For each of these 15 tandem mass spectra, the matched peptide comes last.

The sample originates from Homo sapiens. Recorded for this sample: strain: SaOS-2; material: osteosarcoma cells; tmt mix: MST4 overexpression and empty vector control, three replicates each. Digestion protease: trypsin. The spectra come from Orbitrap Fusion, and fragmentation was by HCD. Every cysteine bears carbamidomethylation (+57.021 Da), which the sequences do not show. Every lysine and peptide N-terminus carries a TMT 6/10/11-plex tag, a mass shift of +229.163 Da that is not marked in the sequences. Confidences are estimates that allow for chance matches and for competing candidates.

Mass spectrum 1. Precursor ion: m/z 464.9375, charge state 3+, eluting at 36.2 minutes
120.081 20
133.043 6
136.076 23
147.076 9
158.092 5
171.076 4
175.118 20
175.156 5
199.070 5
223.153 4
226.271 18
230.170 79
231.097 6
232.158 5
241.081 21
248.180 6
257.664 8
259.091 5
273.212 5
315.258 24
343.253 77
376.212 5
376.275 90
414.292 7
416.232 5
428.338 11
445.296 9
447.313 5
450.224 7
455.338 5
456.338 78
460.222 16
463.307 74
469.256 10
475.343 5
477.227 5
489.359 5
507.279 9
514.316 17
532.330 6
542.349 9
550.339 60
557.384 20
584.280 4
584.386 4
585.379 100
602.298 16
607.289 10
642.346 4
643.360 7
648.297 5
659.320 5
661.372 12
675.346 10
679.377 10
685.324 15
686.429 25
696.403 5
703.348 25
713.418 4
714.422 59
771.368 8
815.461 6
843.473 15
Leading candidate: LLEEESSK (0.99)
Share of listed intensity explained: 67% | Protein match: Switch-associated protein 70 (SWAP70, Q9UH65)
Fragment ions: y1+ (376.28) | y2+ (463.31) | y2++ (232.16) | y3+ (550.34) | y4+ (679.38) | b1+ (343.25) | b2+ (456.34) | b3+ (585.38) | b4+ (714.42) | y2-H2O+ (445.30) | y2-H2O++ (223.15) | y3-H2O+ (532.33) | y4-H2O+ (661.37) | a1+ (315.26) | a2+ (428.34) | a3+ (557.38) | a4+ (686.43) | int. EE-CO (231.10) | int. EE-H2O (241.08) | int. EE (259.09) | intact tag (230.17)

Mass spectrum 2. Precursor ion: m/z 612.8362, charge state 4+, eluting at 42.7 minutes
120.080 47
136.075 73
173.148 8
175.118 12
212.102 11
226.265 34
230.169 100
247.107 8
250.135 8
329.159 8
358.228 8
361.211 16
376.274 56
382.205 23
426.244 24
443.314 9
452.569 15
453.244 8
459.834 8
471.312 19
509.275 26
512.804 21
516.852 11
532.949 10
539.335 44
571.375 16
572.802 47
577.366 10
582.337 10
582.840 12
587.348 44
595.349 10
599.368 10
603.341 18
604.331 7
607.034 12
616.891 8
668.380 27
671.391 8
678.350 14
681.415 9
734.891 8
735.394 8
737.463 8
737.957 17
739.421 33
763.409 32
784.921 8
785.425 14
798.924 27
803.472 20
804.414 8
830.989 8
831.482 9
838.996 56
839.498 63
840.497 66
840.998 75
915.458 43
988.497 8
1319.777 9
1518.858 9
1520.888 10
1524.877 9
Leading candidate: CHEMKPNLGAIAEYK (0.99)
Share of listed intensity explained: 41% | Protein match: Structural maintenance of chromosomes protein 4 (SMC4, Q9NTJ3)
Fragment ions: y1+ (376.27) | y2+ (539.34) | y3+ (668.38) | y4+ (739.42) | b5++ (572.80) | b5+++ (382.21) | b7++ (678.35) | b7+++ (452.57) | b8++ (734.89) | b9++ (763.41) | b9+++ (509.28) | b10++ (798.92) | b10+++ (532.95) | y4-H2O++ (361.21) | y9-H2O++ (595.35) | int. PNLGA (453.24) | immonium Y (136.08) | intact tag (230.17) | b8++ isotope (735.39)

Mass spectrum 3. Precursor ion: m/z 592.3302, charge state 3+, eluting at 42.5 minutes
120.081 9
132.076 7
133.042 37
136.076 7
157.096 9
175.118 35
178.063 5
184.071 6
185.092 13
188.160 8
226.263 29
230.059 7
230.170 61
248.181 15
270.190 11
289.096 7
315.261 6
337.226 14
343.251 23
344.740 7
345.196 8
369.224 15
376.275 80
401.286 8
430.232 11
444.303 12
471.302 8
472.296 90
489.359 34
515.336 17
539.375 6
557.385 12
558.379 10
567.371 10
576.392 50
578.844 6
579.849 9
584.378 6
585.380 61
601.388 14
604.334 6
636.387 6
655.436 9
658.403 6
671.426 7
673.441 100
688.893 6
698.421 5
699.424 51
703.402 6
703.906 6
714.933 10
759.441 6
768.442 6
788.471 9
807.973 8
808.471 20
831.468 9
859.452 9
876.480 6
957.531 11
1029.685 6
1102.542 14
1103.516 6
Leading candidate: LEINCQDPSIK (0.99)
Share of listed intensity explained: 66% | Protein match: Protein BANP (BANP, Q8N9N5)
Fragment ions: y1+ (376.28) | y2+ (489.36) | y3+ (576.39) | y4+ (673.44) | y4++ (337.23) | y5+ (788.47) | b1+ (343.25) | b2+ (472.30) | b3+ (585.38) | b4+ (699.42) | b5+ (859.45) | b7+ (1102.54) | y3-H2O+ (558.38) | y4-H2O+ (655.44) | b3-H2O+ (567.37) | a1+ (315.26) | a2+ (444.30) | a3+ (557.39) | a4+ (671.43) | int. PS-CO (157.10) | int. PS (185.09) | int. CQ (289.10) | immonium C(cam) (133.04) | intact tag (230.17)

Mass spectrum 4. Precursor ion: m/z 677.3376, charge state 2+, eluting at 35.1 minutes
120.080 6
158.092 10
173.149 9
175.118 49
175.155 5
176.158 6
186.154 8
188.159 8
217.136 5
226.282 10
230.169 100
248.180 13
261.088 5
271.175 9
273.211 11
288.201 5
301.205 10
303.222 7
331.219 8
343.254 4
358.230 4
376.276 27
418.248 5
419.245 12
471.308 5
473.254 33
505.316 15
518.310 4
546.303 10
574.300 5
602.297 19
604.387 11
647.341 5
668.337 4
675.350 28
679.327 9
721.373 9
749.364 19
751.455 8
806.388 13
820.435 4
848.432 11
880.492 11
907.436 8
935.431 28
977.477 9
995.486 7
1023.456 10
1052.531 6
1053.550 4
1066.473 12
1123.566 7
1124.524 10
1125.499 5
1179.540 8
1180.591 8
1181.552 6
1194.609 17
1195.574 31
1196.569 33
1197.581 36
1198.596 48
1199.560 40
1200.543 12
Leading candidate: TSQEMEMLR (0.99)
Share of listed intensity explained: 37% | Protein match: Kinesin-like protein KIF15 (KIF15, Q9NS87)
Fragment ions: y1+ (175.12) | y2+ (288.20) | y3+ (419.25) | y5+ (679.33) | y8+ (1023.46) | b1+ (331.22) | b2+ (418.25) | b3+ (546.30) | b4+ (675.35) | b5+ (806.39) | b6+ (935.43) | b7+ (1066.47) | b8+ (1179.54) | y1-NH3+ (158.09) | y2-NH3+ (271.18) | a1+ (303.22) | a3+ (518.31) | a6+ (907.44) | precursor-H2O++ (668.34) | intact tag (230.17)

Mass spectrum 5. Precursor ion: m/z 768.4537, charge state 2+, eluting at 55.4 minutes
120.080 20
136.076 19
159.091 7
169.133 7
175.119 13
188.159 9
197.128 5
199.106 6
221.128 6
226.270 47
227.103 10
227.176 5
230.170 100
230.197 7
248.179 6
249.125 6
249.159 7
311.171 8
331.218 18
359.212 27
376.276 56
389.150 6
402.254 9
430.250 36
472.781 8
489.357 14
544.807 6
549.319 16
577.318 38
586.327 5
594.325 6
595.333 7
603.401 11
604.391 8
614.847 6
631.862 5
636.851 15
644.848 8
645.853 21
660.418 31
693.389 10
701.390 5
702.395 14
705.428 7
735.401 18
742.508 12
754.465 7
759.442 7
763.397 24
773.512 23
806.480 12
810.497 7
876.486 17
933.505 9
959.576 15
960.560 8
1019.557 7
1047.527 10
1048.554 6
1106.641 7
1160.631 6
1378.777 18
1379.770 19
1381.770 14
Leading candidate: EAFWLGNLK (0.99)
Share of listed intensity explained: 57% | Protein match: Fanconi anemia group D2 protein (FANCD2, Q9BXW9)
Fragment ions: y1+ (376.28) | y2+ (489.36) | y3+ (603.40) | y4+ (660.42) | y5+ (773.51) | y6+ (959.58) | y7+ (1106.64) | b1+ (359.21) | b2+ (430.25) | b3+ (577.32) | b4+ (763.40) | b5+ (876.49) | b6+ (933.51) | b7+ (1047.53) | b8+ (1160.63) | a1+ (331.22) | a2+ (402.25) | a3+ (549.32) | a4+ (735.40) | a7+ (1019.56) | precursor-H2O++ (759.44) | immonium F (120.08) | immonium W (159.09) | intact tag (230.17)

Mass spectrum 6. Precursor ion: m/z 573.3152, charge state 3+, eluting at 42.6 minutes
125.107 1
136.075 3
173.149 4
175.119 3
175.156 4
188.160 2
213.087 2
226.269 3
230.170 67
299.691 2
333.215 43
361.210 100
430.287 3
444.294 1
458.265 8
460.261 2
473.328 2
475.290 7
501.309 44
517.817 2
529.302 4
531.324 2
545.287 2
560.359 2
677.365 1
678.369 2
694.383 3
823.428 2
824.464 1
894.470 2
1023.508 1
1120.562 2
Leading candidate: VTAPPEAEYSGLVR (0.90)
Share of listed intensity explained: 29% | Protein match: Integrin alpha-5 (ITGA5, P08648)
Fragment ions: y1+ (175.12) | y4+ (444.29) | y5+ (531.32) | y6+ (694.38) | y7+ (823.43) | y8+ (894.47) | y9+ (1023.51) | y10+ (1120.56) | b2+ (430.29) | b6+ (824.46) | y6-NH3+ (677.37) | a3+ (473.33) | immonium Y (136.08) | intact tag (230.17)

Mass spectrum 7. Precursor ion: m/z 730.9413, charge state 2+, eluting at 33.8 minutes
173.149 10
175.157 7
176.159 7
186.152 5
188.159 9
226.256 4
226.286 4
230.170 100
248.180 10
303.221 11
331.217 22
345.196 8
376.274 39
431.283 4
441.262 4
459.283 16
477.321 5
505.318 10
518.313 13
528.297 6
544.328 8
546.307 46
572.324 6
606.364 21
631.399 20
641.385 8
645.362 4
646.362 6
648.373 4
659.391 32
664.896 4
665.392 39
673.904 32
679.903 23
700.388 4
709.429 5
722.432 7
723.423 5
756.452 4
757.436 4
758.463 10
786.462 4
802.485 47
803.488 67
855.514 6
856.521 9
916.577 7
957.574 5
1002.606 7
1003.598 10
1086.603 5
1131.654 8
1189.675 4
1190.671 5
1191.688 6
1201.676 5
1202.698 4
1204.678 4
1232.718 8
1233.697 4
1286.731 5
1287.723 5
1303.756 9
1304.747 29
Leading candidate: TQSLPVTEK (0.99)
Share of listed intensity explained: 48% | Protein match: Anillin (ANLN, Q9NQW6)
Fragment ions: y1+ (376.27) | y2+ (505.32) | y3+ (606.36) | y5+ (802.49) | y7+ (1002.61) | b1+ (331.22) | b3+ (546.31) | b4+ (659.39) | b5+ (756.45) | b6+ (855.51) | b2-H2O+ (441.26) | b3-H2O+ (528.30) | b4-H2O+ (641.39) | a1+ (303.22) | a2+ (431.28) | a3+ (518.31) | a4+ (631.40) | precursor-NH3++ (722.43) | intact tag (230.17)

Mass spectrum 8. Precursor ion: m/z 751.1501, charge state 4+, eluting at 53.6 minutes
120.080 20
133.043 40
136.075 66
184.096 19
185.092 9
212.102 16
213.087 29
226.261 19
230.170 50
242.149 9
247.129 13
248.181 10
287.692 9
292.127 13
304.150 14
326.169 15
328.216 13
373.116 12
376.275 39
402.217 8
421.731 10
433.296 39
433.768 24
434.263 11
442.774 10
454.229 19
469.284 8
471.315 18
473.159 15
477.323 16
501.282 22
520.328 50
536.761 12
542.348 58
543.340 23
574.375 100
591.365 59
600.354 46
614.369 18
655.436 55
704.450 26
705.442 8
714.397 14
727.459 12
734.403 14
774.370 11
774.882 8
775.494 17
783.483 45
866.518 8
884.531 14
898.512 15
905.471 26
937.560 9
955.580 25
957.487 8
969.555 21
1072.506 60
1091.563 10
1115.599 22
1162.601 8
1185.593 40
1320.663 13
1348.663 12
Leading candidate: IQALQTACPDLQLSAASVGNCPTK (0.99)
Share of listed intensity explained: 42% | Protein match: Pericentriolar material 1 protein (PCM1, Q15154)
Fragment ions: y1+ (376.28) | y2+ (477.32) | y3+ (574.38) | y3++ (287.69) | y4+ (734.40) | y6+ (905.47) | y8+ (1091.56) | y9+ (1162.60) | y11+ (1320.66) | b2+ (471.32) | b3+ (542.35) | b4+ (655.44) | b5+ (783.48) | b6+ (884.53) | b7+ (955.58) | b8+ (1115.60) | b6-H2O+ (866.52) | b7-H2O+ (937.56) | int. PDL (326.17) | int. CPD (373.12) | int. PDLQ (454.23) | immonium C(cam) (133.04) | intact tag (230.17)

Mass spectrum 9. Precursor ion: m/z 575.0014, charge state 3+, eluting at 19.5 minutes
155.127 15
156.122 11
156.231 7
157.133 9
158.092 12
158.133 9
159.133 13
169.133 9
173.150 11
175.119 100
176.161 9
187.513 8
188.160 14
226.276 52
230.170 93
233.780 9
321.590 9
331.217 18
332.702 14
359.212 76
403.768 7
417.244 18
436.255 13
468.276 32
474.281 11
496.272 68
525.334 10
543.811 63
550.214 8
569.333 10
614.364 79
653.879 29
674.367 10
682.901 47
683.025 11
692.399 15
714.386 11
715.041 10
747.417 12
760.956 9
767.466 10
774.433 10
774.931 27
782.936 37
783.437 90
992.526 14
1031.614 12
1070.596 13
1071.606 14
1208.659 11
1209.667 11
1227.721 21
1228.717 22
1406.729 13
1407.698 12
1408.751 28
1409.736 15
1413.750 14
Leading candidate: EHPVKQELER (0.99)
Share of listed intensity explained: 51% | Protein match: Nuclear nucleic acid-binding protein C1D (C1D, Q13901)
Fragment ions: y1+ (175.12) | y3+ (417.24) | y6+ (1031.61) | y8+ (1227.72) | y8++ (614.36) | y9++ (682.90) | b1+ (359.21) | b2+ (496.27) | b4+ (692.40) | b5++ (525.33) | b7++ (653.88) | b9++ (774.93) | y1-NH3+ (158.09) | a1+ (331.22) | a2+ (468.28) | precursor-NH3+++ (569.33) | intact tag (230.17) | y8+ isotope (1228.72)

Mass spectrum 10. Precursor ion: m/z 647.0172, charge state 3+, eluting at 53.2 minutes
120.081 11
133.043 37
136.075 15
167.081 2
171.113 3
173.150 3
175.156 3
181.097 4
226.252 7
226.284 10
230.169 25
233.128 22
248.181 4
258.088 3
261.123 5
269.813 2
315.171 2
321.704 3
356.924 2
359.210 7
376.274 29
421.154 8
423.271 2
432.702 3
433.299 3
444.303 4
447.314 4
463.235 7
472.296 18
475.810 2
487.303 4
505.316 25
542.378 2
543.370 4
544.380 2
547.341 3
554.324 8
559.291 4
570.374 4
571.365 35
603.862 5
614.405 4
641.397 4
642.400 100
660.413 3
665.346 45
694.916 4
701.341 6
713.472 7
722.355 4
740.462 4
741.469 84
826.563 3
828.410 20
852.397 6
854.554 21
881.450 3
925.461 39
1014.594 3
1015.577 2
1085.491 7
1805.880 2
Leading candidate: ELVAVICPYCEK (0.99)
Share of listed intensity explained: 81% | Protein match: AN1-type zinc finger protein 1 (ZFAND1, Q8TCF1)
Fragment ions: y1+ (376.27) | y2+ (505.32) | y3+ (665.35) | y4+ (828.41) | y5+ (925.46) | y5++ (463.24) | y6+ (1085.49) | b1+ (359.21) | b2+ (472.30) | b3+ (571.37) | b4+ (642.40) | b5+ (741.47) | b6+ (854.55) | y2-H2O+ (487.30) | a2+ (444.30) | a3+ (543.37) | a4+ (614.41) | a5+ (713.47) | int. VA (171.11) | int. PY-CO (233.13) | int. CP (258.09) | int. PY (261.12) | int. CPY (421.15) | immonium C(cam) (133.04) | immonium Y (136.08) | intact tag (230.17)

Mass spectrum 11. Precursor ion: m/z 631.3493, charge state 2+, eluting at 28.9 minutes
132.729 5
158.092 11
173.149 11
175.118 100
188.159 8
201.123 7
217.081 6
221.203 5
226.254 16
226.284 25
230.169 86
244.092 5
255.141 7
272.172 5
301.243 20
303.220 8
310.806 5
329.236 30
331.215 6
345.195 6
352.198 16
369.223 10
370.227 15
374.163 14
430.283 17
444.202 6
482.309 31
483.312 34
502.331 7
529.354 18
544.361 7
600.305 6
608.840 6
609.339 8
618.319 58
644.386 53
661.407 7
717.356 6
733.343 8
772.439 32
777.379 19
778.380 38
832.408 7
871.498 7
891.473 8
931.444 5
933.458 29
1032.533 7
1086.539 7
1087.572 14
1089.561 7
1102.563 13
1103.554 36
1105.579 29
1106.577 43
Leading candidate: VTVDQVTDR (0.99)
Share of listed intensity explained: 53% | Protein match: NHL repeat-containing protein 2 (NHLRC2, Q8NBF2)
Fragment ions: y1+ (175.12) | y5+ (618.32) | y6+ (733.34) | y7+ (832.41) | y8+ (933.46) | b1+ (329.24) | b2+ (430.28) | b3+ (529.35) | b4+ (644.39) | b5+ (772.44) | b6+ (871.50) | b8+ (1087.57) | y1-NH3+ (158.09) | y3-NH3+ (374.16) | y5-H2O+ (600.31) | a1+ (301.24) | int. TV (201.12) | int. TD (217.08) | int. DQ (244.09) | intact tag (230.17)

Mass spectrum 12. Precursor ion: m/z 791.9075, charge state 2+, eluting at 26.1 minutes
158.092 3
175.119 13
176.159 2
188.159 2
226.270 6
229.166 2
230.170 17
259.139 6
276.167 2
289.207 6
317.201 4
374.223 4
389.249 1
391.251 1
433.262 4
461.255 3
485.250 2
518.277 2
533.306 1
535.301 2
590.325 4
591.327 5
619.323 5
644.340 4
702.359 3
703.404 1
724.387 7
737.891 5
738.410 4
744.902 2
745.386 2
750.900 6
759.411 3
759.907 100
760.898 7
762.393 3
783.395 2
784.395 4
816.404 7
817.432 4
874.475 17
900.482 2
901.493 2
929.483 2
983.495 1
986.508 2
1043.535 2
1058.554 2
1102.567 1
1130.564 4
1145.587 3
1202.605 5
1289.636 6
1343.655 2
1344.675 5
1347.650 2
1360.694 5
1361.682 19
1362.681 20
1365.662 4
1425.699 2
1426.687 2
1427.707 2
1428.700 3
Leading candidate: SGSGTM[+15.9949]NLGGSLTR (0.99)
Share of listed intensity explained: 59% | Protein match: F-actin-capping protein subunit beta (CAPZB, P47756)
Fragment ions: y1+ (175.12) | y2+ (276.17) | y3+ (389.25) | y5+ (533.31) | y6+ (590.33) | y7+ (703.40) | b1+ (317.20) | b2+ (374.22) | b3+ (461.26) | b4+ (518.28) | b5+ (619.32) | y1-NH3+ (158.09) | y2-NH3+ (259.14) | y9-CH4SO+ (900.48) | y11-CH4SO+ (1058.55) | y12-CH4SO+ (1145.59) | y13-CH4SO+ (1202.61) | b6-CH4SO+ (702.36) | b7-CH4SO+ (816.40) | b8-CH4SO+ (929.48) | b9-CH4SO+ (986.51) | b10-CH4SO+ (1043.54) | b11-CH4SO+ (1130.56) | b12-H2O+ (1289.64) | a1+ (289.21) | a3+ (433.26) | a5+ (591.33) | precursor-CH4SO++ (759.91) | precursor-NH3++ (783.40) | intact tag (230.17) | y9-CH4SO+ isotope (901.49)

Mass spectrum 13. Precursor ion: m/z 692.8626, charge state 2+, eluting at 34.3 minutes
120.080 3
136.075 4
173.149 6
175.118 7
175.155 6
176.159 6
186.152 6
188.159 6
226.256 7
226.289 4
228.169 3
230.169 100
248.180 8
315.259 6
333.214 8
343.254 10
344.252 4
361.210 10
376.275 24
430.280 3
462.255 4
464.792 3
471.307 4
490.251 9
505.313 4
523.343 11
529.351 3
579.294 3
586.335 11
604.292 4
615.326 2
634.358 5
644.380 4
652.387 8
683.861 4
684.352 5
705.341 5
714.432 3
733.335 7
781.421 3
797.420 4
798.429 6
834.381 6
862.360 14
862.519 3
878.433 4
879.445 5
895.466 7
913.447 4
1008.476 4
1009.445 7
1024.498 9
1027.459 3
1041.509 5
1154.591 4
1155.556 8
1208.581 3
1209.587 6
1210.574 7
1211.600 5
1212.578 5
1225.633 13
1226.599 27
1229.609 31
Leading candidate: MENEEFK (0.99)
Share of listed intensity explained: 44% | Protein match: Tax1-binding protein 1 (TAX1BP1, Q86VP1)
Fragment ions: y1+ (376.28) | y2+ (523.34) | y3+ (652.39) | y4+ (781.42) | y5+ (895.47) | y6+ (1024.50) | b1+ (361.21) | b2+ (490.25) | b3+ (604.29) | b4+ (733.34) | b6+ (1009.45) | y5-NH3+ (878.43) | a1+ (333.21) | a2+ (462.26) | a4+ (705.34) | precursor-H2O++ (683.86) | precursor-NH3++ (684.35) | immonium F (120.08) | intact tag (230.17)

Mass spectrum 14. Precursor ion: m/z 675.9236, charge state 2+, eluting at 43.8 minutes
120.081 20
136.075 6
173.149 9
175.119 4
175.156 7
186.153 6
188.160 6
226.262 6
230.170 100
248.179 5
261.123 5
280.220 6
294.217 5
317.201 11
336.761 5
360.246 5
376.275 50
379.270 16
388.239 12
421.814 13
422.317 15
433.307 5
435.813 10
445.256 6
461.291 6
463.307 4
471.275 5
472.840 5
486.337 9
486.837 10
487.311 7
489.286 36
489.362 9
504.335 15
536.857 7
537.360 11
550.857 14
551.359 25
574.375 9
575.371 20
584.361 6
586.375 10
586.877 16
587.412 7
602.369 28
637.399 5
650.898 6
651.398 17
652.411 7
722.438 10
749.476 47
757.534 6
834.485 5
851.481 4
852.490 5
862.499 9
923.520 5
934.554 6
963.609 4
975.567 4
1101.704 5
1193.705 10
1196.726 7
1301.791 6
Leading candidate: SATLPYIK (0.99)
Share of listed intensity explained: 45% | Protein match: Nuclear receptor corepressor 1 (NCOR1, O75376)
Fragment ions: y1+ (376.28) | y2+ (489.36) | y4+ (749.48) | y6+ (963.61) | b1+ (317.20) | b2+ (388.24) | b3+ (489.29) | b4+ (602.37) | b7+ (975.57) | b3-H2O+ (471.28) | b4-H2O+ (584.36) | a2+ (360.25) | a3+ (461.29) | a4+ (574.38) | immonium Y (136.08) | intact tag (230.17)

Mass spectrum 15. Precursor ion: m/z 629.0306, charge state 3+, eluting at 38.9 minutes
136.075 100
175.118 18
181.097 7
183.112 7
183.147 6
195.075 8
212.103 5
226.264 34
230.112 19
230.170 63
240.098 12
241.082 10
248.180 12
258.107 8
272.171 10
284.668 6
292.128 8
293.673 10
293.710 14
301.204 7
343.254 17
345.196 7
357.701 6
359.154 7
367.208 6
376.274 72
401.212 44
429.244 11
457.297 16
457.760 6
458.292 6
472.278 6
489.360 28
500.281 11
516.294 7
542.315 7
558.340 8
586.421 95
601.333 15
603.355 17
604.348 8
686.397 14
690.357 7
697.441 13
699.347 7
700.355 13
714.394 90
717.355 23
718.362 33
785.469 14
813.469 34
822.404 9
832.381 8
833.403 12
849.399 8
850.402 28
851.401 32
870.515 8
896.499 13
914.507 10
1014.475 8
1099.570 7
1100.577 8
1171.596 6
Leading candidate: LNEQVTQEQPLK (0.99)
Share of listed intensity explained: 43% | Protein match: Protein RRP5 homolog (PDCD11, Q14690)
Fragment ions: y1+ (376.27) | y2+ (489.36) | y3+ (586.42) | y3++ (293.71) | b1+ (343.25) | b2+ (457.30) | b4+ (714.39) | b5+ (813.47) | b6+ (914.51) | b8+ (1171.60) | y4-NH3+ (697.44) | b6-H2O+ (896.50) | a3+ (558.34) | a5+ (785.47) | int. TQE (359.15) | intact tag (230.17)